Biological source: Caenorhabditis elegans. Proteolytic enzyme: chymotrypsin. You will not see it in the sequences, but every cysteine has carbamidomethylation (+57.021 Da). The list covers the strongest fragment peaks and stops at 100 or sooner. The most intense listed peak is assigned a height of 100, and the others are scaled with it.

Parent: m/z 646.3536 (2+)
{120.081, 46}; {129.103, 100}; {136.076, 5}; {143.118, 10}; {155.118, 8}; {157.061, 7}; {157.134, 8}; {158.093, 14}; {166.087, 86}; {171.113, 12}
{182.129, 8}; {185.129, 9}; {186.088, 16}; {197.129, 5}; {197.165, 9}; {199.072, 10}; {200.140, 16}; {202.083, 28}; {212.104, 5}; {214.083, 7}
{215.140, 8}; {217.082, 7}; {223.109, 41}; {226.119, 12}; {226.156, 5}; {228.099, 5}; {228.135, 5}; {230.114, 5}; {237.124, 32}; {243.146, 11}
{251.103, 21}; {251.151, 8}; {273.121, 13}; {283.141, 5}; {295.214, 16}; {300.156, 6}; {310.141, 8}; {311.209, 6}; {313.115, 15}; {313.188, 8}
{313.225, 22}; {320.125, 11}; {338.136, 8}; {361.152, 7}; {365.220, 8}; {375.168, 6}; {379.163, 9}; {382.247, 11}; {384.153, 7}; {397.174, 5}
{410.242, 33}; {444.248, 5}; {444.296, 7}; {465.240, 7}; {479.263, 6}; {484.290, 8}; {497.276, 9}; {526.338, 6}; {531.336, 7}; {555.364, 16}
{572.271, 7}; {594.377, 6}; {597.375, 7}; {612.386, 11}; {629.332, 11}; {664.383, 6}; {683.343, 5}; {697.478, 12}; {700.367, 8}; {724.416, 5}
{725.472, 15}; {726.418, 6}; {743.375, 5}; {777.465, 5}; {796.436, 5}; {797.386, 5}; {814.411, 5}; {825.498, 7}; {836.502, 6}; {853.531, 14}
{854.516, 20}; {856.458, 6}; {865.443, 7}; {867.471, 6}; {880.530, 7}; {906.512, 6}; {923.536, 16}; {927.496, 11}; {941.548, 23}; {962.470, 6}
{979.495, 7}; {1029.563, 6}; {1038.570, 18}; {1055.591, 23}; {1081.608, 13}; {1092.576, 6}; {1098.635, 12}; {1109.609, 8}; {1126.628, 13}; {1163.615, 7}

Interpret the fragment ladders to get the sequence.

Precursor m/z = 646.3536, charge = 2+, neutral mass = 1290.693 Da.

Reading the y ions from the C-terminus, with water plus a proton (19.018) as the start:
y1 166.087: +147.069 = F
y2 237.124: +71.037 = A
y? 865.443: +628.319 = a stretch of undetermined residues
y? 979.495: +114.052 = N
y? 1092.576: +113.081 = L/I
y? 1163.615: +71.039 = A
Going from the last y ion to the whole peptide (MH+): 128.08 = K

b series read N-terminus first; origin at a proton (1.007):
b2 200.140: +199.133 = tentatively A + K, order unknown
b3 313.225: +113.085 = L/I
b5 555.364: +242.139 = tentatively E + L/I, or K + N, order unknown
b6 612.386: +57.022 = G
b7 725.472: +113.086 = L/I
b8 854.516: +129.044 = E
b9 941.548: +87.032 = S
b10 1055.591: +114.043 = N
b11 1126.628: +71.037 = A
Delta mass, final b ion to full peptide (MH+ minus water): 147.06 = F

From b 555.364, y 865.443 and the neutral mass: 128.10 = K

Spectrum assigned to KALNKGLESNAF (calc. 1290.693 Da). The ladders do not distinguish L from I.

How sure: 99%
Peak identities: y1 = 166.087; F immonium = 120.081; b4-NH3 = 410.242; y2 = 237.124; b10 = 1055.591; b9 = 941.548; b3 = 313.225; b8 = 854.516; b10-NH3 = 1038.570; b3-H2O = 295.214; b5 = 555.364; b9-H2O = 923.536; b2 = 200.140; b7 = 725.472; SNA internal = 273.121; b11 = 1126.628; a7 = 697.478; a11 = 1098.635; b6 = 612.386; b2-H2O = 182.129; b11-NH3 = 1109.609; y11 = 1163.615; y8 = 865.443; y9 = 979.495; GLE internal = 300.156; y10 = 1092.576; b8-H2O = 836.502; b6-H2O = 594.377; y9-NH3 = 962.470